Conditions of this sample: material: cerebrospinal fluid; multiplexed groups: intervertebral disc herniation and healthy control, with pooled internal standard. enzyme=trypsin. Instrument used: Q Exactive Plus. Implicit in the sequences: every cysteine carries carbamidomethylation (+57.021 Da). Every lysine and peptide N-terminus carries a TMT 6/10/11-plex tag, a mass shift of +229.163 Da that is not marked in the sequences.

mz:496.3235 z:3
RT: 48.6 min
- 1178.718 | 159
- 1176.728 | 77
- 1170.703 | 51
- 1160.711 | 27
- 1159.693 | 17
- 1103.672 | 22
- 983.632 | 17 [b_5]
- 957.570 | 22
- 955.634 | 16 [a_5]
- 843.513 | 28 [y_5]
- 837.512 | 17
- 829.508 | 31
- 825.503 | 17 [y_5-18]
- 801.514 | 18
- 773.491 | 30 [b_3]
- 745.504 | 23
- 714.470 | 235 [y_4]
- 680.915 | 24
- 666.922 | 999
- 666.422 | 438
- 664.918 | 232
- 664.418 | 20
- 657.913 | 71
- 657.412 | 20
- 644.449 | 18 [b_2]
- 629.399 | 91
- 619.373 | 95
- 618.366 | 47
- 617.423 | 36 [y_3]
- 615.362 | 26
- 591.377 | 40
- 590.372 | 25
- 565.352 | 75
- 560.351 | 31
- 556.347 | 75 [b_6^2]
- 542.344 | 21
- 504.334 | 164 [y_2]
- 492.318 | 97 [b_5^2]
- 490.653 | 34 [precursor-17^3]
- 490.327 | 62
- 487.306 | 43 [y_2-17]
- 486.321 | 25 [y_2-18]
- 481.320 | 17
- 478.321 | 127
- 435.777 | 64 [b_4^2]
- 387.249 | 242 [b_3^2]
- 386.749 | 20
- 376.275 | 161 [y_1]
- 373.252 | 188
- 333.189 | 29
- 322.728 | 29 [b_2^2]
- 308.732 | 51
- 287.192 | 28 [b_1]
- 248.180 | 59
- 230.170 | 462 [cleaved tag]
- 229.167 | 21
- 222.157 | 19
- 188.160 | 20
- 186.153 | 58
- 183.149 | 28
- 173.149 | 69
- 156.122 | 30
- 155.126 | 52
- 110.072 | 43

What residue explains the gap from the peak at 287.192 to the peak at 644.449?
The spacing of 357.257 matches lysine (K) with a TMT 6/10/11-plex tag, whose residue mass is 357.258.

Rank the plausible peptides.
GKEPIQK (99%)

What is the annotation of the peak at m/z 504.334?
mz=504.334; ion=y_2; description=the last 2 residues (QK), charge 1+

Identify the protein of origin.
Ig-like domain-containing protein (A0A8C0Q611), residues 267 to 273 (not unique: other genes encoding it, 9).